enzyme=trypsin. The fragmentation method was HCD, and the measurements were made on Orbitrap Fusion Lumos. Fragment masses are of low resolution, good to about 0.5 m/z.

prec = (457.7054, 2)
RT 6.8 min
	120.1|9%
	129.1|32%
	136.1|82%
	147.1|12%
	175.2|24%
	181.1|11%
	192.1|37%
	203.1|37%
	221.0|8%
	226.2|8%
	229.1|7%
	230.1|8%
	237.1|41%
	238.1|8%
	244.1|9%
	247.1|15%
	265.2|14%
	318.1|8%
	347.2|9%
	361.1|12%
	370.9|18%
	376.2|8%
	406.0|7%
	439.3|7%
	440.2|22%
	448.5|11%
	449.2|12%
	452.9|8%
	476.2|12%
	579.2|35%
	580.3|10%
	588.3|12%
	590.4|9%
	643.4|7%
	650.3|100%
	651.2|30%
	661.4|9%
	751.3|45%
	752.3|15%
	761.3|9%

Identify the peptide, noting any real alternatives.
YTACETAR, 99%

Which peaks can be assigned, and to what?
y1 175.2, y3 347.2, y4 476.2, y5 579.2, y6 650.3, y7 751.3, y7++ 376.2, b2 265.2, b4 439.3, y2-NH3 229.1, b2-H2O 247.1, b3-H2O 318.1, a2 237.1, y5 M+1 580.3, y7 M+1 752.3